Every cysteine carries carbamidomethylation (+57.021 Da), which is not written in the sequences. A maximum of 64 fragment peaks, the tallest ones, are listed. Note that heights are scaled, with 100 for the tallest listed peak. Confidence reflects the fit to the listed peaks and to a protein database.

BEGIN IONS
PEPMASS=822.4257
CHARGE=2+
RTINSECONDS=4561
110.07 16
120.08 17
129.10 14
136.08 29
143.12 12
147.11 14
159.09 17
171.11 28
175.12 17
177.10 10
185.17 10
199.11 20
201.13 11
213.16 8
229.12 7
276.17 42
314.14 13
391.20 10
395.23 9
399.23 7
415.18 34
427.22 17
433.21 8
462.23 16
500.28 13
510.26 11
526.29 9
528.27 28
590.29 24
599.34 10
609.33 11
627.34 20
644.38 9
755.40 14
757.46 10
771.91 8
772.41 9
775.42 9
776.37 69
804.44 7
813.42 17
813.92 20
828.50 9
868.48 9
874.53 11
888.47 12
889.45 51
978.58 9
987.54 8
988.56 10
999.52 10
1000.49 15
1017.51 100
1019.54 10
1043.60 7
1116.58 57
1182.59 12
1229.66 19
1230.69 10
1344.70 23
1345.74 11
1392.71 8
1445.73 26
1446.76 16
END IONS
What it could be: {"TPTDLVQLWQADTR": "99%"}
Molecular formula: C72H114N20O24
Error: +3.3 ppm
Intensity explained: 72%
Bond coverage: 13 of 13
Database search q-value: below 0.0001
Protein match: Ankyrin repeat domain-containing protein 2 (Ankrd2, Q9WV06)
Residues: 284-297
Observed mass: 1642.837 Da
Annotated peaks: 1017.51 y8, 776.37 y6, 1116.58 y9, 889.45 y7, 276.17 y2, 415.18 b4, 528.27 b5, 171.11 a2, 1445.73 y12, 590.29 y5, 1344.70 y11, 813.92 prec-NH3^2, 199.11 b2, 627.34 b6, 1229.66 y10, 813.42 prec-H2O^2, 159.09 Imm-W, 175.12 y1, 427.22 int(PTDL), 462.23 y4, 1000.49 y8-NH3, 755.40 b7, 314.14 int(PTD), 609.33 b6-H2O, 510.26 b5-H2O, 201.13 int(DL-CO), 185.17 int(LV-CO), 391.20 y3, 599.34 a6, 999.52 y8-H2O, 772.41 y13^2+i, 526.29 int(PTDLV), 868.48 b8, 771.91 y13^2, 213.16 int(LV), 229.12 int(DL)

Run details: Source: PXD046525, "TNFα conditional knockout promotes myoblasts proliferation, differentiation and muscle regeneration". The specimen is from Mus musculus. Conditions of this sample: material: primary myoblasts; genotype: floxed control (Tnf flox); time: 2 days differentiation; extract: cytoplasmic protein fraction. Digestion: trypsin. Recorded with HCD fragmentation (instrument: Orbitrap Exploris 480).